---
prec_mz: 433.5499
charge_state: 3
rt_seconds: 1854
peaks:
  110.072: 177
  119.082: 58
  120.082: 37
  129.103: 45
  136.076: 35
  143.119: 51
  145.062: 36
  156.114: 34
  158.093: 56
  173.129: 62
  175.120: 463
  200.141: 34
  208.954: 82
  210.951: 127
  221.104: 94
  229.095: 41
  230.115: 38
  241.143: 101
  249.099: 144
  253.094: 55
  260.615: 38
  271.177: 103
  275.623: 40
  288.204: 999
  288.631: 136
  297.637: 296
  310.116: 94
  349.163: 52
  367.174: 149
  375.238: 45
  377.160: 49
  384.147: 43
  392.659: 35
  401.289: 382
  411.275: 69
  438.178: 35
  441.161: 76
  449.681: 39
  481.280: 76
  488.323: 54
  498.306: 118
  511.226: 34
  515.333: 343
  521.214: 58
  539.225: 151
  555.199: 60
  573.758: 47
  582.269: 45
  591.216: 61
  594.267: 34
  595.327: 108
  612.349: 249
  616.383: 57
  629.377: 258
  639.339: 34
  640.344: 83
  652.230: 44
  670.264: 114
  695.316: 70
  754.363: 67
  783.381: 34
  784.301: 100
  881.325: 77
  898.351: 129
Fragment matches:
110.07: immonium H
158.09: y1-NH3
175.12: y1
229.10: internal-NN
230.12: b2
253.09: internal-HN(deam)
271.18: y2-NH3
288.20: y2
310.12: internal-HN(deam)G
349.16: b3-H2O
367.17: b3
384.15: b7-NH3++
392.66: b7++
401.29: y3
438.18: internal-QHN(deam)G
449.68: b8++
498.31: y4-NH3
511.23: a5
515.33: y4
521.21: b5-H2O
539.23: b5
612.35: y5-NH3
629.38: y5
670.26: b6
784.30: b7
881.33: b8-NH3
898.35: b8
Best candidate: TQHN(deam)GMNNIIR, 0.99
Mods: deamidation on N4
Chemical formula: C52H87N19O18S
Calculated monoisotopic mass: 1297.6197 Da
Error: +6.3 ppm
Backbone bonds with an ion: 8 of 10
Measured neutral mass: 1297.628 Da

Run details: The sample was obtained from Homo sapiens. Protease used: trypsin. The technique used to fragment the peptides was HCD.